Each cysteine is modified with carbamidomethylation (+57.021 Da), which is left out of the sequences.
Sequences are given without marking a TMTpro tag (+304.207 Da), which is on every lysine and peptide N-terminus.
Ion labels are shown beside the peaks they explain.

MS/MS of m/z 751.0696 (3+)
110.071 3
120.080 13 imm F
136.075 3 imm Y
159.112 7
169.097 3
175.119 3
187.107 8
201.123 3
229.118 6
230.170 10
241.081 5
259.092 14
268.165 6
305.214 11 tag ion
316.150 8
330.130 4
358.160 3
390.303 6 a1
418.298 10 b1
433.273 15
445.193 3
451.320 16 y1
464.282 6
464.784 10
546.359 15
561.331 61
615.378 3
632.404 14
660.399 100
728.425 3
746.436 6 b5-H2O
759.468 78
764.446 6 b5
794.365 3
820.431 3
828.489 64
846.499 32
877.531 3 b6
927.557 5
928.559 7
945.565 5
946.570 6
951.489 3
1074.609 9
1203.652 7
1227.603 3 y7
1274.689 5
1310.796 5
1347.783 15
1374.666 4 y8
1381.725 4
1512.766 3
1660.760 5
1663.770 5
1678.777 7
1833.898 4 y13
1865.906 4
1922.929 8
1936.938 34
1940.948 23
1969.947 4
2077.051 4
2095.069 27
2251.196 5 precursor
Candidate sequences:
1. ISATSIFFESMPYK plus a sodium ion in place of a proton (+21.982 Da), site not determined, probability 0.40
Measured neutral mass: 2250.187 Da

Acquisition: Biological source: Mus musculus. Sample details: material: chondrocytes; extract: total protein (unenriched); fraction: 08. The enzyme used for digestion was trypsin. Acquisition instrument: Orbitrap Fusion Lumos.